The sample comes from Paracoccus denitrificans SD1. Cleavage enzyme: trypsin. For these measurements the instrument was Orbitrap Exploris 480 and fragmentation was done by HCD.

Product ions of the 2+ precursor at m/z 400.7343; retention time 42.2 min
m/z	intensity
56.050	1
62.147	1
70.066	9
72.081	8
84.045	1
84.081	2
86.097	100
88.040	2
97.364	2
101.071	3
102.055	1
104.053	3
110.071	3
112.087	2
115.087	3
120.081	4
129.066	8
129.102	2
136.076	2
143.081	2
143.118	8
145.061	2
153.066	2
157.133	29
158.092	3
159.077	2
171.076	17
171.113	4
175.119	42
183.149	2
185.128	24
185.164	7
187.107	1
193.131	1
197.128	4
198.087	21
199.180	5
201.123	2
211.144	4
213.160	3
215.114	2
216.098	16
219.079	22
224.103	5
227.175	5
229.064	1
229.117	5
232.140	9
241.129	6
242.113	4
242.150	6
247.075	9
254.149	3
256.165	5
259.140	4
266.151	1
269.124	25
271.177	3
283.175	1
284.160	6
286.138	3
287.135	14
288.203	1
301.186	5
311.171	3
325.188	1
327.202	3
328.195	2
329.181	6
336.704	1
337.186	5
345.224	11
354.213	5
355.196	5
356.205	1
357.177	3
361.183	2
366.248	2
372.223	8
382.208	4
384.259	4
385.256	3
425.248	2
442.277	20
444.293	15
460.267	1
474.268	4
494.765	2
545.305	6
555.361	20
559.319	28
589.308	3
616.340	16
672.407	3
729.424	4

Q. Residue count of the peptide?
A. It has 8 residues.

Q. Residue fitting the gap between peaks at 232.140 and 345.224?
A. gap=113.084; residue=leucine or isoleucine (L/I); residue mass=113.084

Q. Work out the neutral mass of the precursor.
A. 799.454 Da, from (m/z − 1.00728) × 2.

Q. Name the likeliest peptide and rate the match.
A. AGLDVLGR
P(correct): 99%

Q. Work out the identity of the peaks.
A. 72.081 (immonium V), 86.097 (immonium L/I), 88.040 (immonium D), 101.071 (a2), 112.087 (immonium R-NH3), 129.066 (b2), 158.092 (y1-NH3), 175.119 (y1), 215.114 (y2-NH3), 232.140 (y2), 242.150 (b3), 286.138 (internal GLD), 328.195 (y3-NH3), 329.181 (a4), 336.704 (y6++), 345.224 (y3), 357.177 (b4), 444.293 (y4), 559.319 (y5), 672.407 (y6), 729.424 (y7)

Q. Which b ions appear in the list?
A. b2, b3 and b4.